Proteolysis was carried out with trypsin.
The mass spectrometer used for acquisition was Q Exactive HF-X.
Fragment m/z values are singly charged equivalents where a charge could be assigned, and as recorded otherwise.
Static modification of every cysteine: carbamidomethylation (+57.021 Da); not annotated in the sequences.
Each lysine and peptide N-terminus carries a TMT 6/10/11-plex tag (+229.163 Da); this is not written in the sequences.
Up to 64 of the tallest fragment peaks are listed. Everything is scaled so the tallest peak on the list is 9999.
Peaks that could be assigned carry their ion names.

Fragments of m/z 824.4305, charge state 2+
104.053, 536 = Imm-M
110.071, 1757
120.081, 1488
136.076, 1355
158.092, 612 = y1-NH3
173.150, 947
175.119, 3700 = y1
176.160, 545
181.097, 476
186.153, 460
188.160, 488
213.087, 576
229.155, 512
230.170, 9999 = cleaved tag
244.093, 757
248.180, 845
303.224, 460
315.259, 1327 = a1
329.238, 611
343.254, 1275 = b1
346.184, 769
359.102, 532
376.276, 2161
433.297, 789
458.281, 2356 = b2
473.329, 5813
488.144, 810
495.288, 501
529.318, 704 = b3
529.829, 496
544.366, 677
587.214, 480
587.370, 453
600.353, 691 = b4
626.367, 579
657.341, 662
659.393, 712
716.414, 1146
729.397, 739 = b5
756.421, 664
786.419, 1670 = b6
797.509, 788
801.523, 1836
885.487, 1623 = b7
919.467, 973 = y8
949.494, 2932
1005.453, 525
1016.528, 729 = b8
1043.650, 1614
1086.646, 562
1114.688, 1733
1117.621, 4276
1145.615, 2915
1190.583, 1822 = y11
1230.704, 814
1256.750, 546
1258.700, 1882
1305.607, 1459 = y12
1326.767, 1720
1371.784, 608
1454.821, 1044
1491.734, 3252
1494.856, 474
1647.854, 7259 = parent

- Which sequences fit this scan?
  {"IDAAEGVMLNTER": "99%"}

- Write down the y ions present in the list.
  y1, y8, y11 and y12.

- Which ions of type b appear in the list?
  b1, b2, b3, b4, b5, b6, b7 and b8.